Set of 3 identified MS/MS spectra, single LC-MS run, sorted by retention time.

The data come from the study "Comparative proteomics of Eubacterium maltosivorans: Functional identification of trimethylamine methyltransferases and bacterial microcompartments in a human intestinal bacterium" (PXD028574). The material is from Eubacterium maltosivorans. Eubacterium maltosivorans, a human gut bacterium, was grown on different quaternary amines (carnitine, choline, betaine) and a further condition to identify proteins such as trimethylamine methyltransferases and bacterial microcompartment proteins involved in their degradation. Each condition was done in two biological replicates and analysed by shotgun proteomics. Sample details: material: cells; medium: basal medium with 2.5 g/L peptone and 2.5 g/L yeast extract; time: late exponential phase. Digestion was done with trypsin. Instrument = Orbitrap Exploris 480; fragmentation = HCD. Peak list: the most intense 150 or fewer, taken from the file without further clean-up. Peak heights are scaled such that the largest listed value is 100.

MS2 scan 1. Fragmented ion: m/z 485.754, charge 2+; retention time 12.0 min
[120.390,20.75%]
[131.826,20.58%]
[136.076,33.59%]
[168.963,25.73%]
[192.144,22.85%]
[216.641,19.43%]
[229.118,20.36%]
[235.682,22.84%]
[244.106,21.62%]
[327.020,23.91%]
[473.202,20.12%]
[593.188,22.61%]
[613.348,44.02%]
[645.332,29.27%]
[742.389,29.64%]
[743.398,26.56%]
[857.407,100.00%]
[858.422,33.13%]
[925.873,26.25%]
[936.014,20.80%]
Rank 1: IDEFKYR
Match probability: 0.95
Modified residues: none
Molecular formula: C45H67N11O13
Theoretical neutral mass: 969.4920 Da
Stretches of unproven order: F4-R7
Peak annotations: 613.348 y4, 742.389 y5, 857.407 y6, 229.118 b2, 136.076 imm(Y), 743.398 y5 M+1

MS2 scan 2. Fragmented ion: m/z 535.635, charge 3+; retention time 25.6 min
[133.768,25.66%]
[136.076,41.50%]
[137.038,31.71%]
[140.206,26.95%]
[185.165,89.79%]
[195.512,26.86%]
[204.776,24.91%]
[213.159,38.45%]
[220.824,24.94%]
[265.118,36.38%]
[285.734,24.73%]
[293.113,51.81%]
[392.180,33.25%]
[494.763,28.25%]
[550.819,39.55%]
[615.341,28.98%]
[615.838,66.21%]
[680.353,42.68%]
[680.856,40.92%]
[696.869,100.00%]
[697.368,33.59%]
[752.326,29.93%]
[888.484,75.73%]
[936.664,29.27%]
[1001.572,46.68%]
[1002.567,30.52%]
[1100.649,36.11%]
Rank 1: IVYEVLEEEKVVR
Match probability: 0.90
Modified residues: none
Molecular formula: C73H121N17O23
Theoretical neutral mass: 1603.8821 Da
Stretches of unproven order: I1-V2, E7-R13
Peak annotations: 888.484 y7, 1001.572 y8, 1100.649 y9, 550.819 y9²⁺, 615.341 y10²⁺, 696.869 y11²⁺, 213.159 b2, 185.165 a2, 265.118 internal YE-CO, 293.113 internal YE, 392.180 internal VYE, 136.076 imm(Y), 697.368 y11²⁺ M+1, 1002.567 y8 M+1

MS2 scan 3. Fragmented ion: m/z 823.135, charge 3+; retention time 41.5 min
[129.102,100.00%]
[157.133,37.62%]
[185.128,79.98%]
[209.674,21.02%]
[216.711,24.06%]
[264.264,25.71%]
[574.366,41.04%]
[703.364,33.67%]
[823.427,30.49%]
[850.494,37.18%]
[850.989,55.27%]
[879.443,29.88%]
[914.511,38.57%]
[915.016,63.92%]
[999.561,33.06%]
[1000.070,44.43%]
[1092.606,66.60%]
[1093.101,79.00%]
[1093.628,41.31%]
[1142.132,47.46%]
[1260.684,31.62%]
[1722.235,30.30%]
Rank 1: ALVDAGLQNILVGLESGKDASLKR
Match probability: 0.90
Modified residues: none
Molecular formula: C107H187N31O35
Theoretical neutral mass: 2466.3806 Da
Stretches of unproven order: A1-L2, D4-A5, G6-L7, N9-V12, G13-D19, A20-R24
Peak annotations: 574.366 y5, 1260.684 y12, 850.494 y16²⁺, 914.511 y17²⁺, 999.561 y19²⁺, 1092.606 y21²⁺, 1142.132 y22²⁺, 185.128 b2, 157.133 a2, 850.989 y16²⁺ M+1, 915.016 y17²⁺ M+1, 1000.070 y19²⁺ M+1, 1093.101 y21²⁺ M+1